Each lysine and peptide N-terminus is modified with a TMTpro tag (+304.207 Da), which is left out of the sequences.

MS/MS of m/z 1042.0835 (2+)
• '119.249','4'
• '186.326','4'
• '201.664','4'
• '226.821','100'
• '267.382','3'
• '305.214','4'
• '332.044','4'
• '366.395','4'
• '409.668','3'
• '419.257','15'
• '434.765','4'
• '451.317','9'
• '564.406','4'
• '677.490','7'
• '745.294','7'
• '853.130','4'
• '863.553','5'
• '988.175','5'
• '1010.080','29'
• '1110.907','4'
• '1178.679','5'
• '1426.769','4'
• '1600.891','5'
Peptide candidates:
1) NPM(ox)ELTDVADLLK, probability 99%
Mods: oxidation on M3; Molecular formula: C79[13C]14H157N17[15N]4O29S; Mass error: -0.2 ppm; Share of listed intensity explained: 33%; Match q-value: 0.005; Measured neutral mass: 2082.152 Da
Explained peaks:
• '119.249','4' (none)
• '186.326','4' (none)
• '201.664','4' (none)
• '226.821','100' (none)
• '267.382','3' (none)
• '305.214','4' (intact tag)
• '332.044','4' (none)
• '366.395','4' (none)
• '409.668','3' (none)
• '419.257','15' (b1)
• '434.765','4' (none)
• '451.317','9' (y1)
• '564.406','4' (y2)
• '677.490','7' (y3)
• '745.294','7' (none)
• '853.130','4' (none)
• '863.553','5' (y5)
• '988.175','5' (none)
• '1010.080','29' (p-CH4SO++)
• '1110.907','4' (none)
• '1178.679','5' (y8)
• '1426.769','4' (none)
• '1600.891','5' (none)

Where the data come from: The proteins had been digested by trypsin. Instrument = Orbitrap Fusion Lumos.